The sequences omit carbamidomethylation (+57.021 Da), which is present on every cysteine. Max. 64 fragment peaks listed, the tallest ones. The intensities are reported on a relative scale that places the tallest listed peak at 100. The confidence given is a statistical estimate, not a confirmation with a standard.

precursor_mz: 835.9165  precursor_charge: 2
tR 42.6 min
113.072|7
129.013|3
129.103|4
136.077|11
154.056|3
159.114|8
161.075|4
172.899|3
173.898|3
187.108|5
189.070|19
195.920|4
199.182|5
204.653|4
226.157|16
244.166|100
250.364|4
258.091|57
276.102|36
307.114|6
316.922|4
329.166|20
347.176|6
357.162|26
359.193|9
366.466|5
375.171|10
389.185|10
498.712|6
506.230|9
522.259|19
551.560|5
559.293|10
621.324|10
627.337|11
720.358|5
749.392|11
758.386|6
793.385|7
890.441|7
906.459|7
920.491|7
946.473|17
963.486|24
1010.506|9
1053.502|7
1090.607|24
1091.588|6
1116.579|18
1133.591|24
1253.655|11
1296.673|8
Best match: GMSVYGLGR[Deamidated]QVYDPK (70%); else GMSVYGLGRQ[Deamidated]VYDPK (30%)
Marked peaks under the best match:
| m/z | ion |
|---|---|
| 244.17 | y2+ |
| 359.19 | y3+ |
| 522.26 | y4+ |
| 621.32 | y5+ |
| 749.39 | y6+ |
| 906.46 | y7+ |
| 963.49 | y8+ |
| 1133.59 | y10+ |
| 1296.67 | y11+ |
| 189.07 | b2+ |
| 276.10 | b3+ |
| 375.17 | b4+ |
| 129.10 | y1-H2O+ |
| 226.16 | y2-H2O+ |
| 946.47 | y8-NH3+ |
| 1116.58 | y10-NH3+ |
| 258.09 | b3-H2O+ |
| 357.16 | b4-H2O+ |
| 161.08 | a2+ |
| 347.18 | a4+ |
| 159.11 | internal-SV-CO |
| 187.11 | internal-SV |
| 136.08 | Y immonium |

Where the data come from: Material from Homo sapiens was analysed. Digested with trypsin. Fragmentation by HCD.